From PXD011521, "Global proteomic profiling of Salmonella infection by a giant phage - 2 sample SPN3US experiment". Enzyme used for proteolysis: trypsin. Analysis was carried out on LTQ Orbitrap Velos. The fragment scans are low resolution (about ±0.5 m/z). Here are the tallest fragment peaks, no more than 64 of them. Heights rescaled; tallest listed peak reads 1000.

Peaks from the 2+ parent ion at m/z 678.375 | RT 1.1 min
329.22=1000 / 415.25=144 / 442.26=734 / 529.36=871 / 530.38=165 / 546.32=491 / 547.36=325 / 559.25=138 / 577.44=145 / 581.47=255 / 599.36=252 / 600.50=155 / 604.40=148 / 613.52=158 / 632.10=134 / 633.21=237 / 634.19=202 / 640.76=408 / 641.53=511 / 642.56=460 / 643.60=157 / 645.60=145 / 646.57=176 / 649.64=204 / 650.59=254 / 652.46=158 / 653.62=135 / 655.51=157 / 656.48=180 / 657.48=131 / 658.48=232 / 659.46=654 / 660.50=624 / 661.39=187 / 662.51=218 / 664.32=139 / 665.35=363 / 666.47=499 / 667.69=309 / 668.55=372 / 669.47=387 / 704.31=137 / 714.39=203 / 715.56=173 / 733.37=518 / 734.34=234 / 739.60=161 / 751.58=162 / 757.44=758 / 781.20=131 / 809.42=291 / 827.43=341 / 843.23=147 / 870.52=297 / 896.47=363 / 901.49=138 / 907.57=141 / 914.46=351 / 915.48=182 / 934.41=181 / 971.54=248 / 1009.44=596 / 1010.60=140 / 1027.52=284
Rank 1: LAAETIDISLPGR
Estimated probability: 0.99
PTMs: none | Chemical formula: C59H102N16O20 | Theoretical neutral mass: 1354.7456 Da | Share of listed intensity explained: 36% | Bonds covered: 7 of 12 | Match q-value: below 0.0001 | Precursor neutral mass: 1354.735 Da | Stretches of unproven order: L1-E4, P11-R13
Assigned peaks: {"329.22": "y3", "442.26": "y4", "529.36": "y5", "530.38": "y5 13C", "599.36": "b6", "669.47": "prec-18^2", "714.39": "b7", "757.44": "y7", "809.42": "b8-18", "827.43": "b8", "870.52": "y8", "896.47": "b9-18", "914.46": "b9", "915.48": "b9 13C", "971.54": "y9", "1027.52": "b10"}